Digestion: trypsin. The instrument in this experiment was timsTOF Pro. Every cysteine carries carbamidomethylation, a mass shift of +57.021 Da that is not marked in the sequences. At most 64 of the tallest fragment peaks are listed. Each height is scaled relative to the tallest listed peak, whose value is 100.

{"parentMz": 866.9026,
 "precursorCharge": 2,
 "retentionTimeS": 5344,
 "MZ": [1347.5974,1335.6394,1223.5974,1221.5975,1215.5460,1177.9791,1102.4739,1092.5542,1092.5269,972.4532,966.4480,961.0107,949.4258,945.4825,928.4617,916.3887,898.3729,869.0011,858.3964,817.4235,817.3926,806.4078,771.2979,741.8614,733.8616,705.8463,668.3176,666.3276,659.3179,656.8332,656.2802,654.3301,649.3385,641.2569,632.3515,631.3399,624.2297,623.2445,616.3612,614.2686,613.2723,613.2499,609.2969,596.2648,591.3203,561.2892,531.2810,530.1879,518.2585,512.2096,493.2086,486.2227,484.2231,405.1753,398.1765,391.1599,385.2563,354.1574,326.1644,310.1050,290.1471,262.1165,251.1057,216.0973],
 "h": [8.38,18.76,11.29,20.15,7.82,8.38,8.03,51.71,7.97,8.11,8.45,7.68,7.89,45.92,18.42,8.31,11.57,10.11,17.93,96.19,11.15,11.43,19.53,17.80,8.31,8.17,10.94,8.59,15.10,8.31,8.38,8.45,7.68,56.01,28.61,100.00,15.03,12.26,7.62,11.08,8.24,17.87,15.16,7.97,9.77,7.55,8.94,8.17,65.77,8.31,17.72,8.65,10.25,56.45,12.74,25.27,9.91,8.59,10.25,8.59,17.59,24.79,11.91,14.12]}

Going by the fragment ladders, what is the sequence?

The precursor m/z of 866.9026 at charge 2+ translates to a neutral mass of 1731.791 Da.

y series | from C-terminus | start H2O + H+ (19.018):
y2 290.1471: +271.1293 = a gap (could be D + R, in either order)
y3 405.1753: +115.0282 = D
y4 518.2585: +113.0832 = L/I
y5 631.3399: +113.0814 = L/I
y6 817.4235: +186.0836 = W
y7 945.4825: +128.0590 = Q
y8 1092.5542: +147.0717 = F
y9 1221.5975: +129.0433 = E
y10 1335.6394: +114.0419 = N
From the final y ion to the whole peptide (MH+): 397.16 = an open gap

From a start of one proton (1.007), the b ions read from the N-terminal end:
b2 251.1057: +250.0984 = a gap (could be S + Y, in either order)
b3 398.1765: +147.0708 = F
b4 512.2096: +114.0331 = N
b5 641.2569: +129.0473 = E
b7 916.3887: +275.1318 = a gap (could be F + Q, or K + M(+15.99), in either order)
b8 1102.4739: +186.0852 = W
b9 1215.5460: +113.0721 = L/I

These steps get as far as (250.0984 Da)FNEFQWLLD(271.1293 Da), leaving the gaps open. Each L may be isoleucine.

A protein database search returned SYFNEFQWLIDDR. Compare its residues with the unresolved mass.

250.0984: SY, 250.095 by calculation
271.1293: DR, 271.128 by calculation
Peptide mass: 1731.789 Da (calculated).

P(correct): 99%
Marked peaks: b2 (251.1057), y2 (290.1471), int(FNE) (391.1599), b3 (398.1765), y3 (405.1753), a4 (484.2231), b4 (512.2096), y4 (518.2585), b5-H2O (623.2445), b5-NH3 (624.2297), y5 (631.3399), b5 (641.2569), y10-H2O²⁺ (659.3179), y10²⁺ (668.3176), y11²⁺ (741.8614), b6-NH3 (771.2979), y6 (817.4235), p-NH3²⁺ (858.3964), b7-H2O (898.3729), b7 (916.3887), y7-NH3 (928.4617), y7 (945.4825), y8 (1092.5542), b8 (1102.4739), b9 (1215.5460), y9 (1221.5975), y10 (1335.6394)